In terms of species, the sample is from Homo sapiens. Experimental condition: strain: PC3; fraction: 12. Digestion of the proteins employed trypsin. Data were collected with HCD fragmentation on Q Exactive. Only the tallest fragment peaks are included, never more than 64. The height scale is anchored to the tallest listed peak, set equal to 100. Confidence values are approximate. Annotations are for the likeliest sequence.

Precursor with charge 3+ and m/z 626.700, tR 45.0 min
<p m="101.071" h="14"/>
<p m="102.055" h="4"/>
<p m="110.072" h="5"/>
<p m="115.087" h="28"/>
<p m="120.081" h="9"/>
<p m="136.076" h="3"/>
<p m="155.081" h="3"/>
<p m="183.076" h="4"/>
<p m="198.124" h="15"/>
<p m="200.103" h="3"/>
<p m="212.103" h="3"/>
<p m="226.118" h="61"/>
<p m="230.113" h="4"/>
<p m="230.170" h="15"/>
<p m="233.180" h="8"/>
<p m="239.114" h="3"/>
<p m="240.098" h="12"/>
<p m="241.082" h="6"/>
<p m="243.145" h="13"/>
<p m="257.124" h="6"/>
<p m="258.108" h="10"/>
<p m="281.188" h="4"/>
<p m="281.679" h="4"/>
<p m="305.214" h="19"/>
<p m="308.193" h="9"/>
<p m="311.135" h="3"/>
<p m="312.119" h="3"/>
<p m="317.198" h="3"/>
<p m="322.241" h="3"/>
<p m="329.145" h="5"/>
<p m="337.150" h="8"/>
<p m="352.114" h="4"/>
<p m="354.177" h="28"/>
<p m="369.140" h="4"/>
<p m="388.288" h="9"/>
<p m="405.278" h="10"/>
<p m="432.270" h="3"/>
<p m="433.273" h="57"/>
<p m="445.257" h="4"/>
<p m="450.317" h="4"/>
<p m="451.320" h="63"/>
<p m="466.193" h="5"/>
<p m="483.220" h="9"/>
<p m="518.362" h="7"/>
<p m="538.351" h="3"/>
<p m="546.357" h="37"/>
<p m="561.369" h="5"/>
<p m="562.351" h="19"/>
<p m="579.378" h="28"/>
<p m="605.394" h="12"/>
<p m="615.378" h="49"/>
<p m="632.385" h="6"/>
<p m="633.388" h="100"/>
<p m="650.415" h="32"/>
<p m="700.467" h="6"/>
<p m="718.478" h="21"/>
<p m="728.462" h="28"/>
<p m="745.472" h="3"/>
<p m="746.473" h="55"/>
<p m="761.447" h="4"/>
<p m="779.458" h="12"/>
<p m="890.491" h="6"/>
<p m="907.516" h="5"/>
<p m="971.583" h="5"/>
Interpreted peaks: 101.071 [imm Q], 102.055 [imm E], 198.124 [int. PQ-CO], 200.103 [int. AQ], 226.118 [int. PQ], 230.113 [int. QE-CO], 240.098 [int. QE-H2O], 257.124 [int. QQ], 258.108 [int. QE], 281.679 [y2-NH3++], 305.214 [whole tag], 311.135 [int. QEA-H2O], 317.198 [y3-NH3++], 329.145 [int. QEA], 354.177 [int. PQQ], 405.278 [a1+], 433.273 [b1+], 445.257 [y5-H2O++], 451.320 [y1+], 483.220 [int. PQQE], 518.362 [a2+], 546.357 [b2+], 561.369 [y2-H2O+], 562.351 [y2-NH3+], 579.378 [y2+], 605.394 [a3+], 615.378 [b3-H2O+], 633.388 [b3+], 650.415 [y3+], 718.478 [a4+], 728.462 [b4-H2O+], 746.473 [b4+], 761.447 [y4-H2O+], 779.458 [y4+], 890.491 [y5-NH3+], 907.516 [y5+], 971.583 [b6+]
Peptide matches:
- [TMTpro]-QLSLPQQEAQK[TMTpro] 0.99
Mods: a TMTpro tag on the N-terminus and a TMTpro tag on K11
From protein: AP-2 complex subunit alpha-1 (AP2A1, O95782)
Observed mass: 1877.078 Da